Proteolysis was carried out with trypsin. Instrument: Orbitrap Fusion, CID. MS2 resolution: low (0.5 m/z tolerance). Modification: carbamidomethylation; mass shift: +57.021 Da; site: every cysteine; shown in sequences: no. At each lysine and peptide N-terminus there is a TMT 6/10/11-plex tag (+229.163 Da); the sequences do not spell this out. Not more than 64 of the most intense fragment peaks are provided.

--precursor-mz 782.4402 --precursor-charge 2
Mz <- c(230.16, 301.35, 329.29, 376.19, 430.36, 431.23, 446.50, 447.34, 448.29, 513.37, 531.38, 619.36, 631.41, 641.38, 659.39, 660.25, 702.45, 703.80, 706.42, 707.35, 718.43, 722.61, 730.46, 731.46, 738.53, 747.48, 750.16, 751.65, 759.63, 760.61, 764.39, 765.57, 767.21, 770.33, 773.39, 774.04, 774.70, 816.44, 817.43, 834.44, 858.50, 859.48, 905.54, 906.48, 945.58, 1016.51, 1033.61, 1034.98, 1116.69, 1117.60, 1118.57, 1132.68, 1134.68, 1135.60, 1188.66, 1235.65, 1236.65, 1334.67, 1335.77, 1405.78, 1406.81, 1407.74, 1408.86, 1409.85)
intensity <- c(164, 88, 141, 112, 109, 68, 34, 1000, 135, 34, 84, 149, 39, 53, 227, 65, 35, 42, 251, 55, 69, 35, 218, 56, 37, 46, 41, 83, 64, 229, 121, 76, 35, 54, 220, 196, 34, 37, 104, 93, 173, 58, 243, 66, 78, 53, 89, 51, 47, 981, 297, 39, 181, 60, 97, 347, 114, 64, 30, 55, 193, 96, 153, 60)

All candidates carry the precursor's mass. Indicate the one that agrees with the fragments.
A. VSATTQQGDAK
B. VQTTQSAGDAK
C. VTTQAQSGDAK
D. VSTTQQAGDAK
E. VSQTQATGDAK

Option C, VTTQAQSGDAK.

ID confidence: secure, 99%
Peak identities: y1 376.19 | y2 447.34 | y4 619.36 | y5 706.42 | y6 834.44 | y7 905.54 | y8 1033.61 | y9 1134.68 | y10 1235.65 | b1 329.29 | b2 430.36 | b3 531.38 | b4 659.39 | b5 730.46 | b6 858.50 | b7 945.58 | b9 1117.60 | b10 1188.66 | y6-H2O 816.44 | y6-NH3 817.43 | y8-NH3 1016.51 | y9-H2O 1116.69 | b3-H2O 513.37 | b4-H2O 641.38 | a1 301.35 | a4 631.41 | a5 702.45 | parent-H2O²⁺ 773.39 | y2 M+1 448.29 | b4 M+1 660.25 | y5 M+1 707.35 | b5 M+1 731.46 | b6 M+1 859.48 | y7 M+1 906.48 | b9 M+1 1118.57 | y9 M+1 1135.60 | y10 M+1 1236.65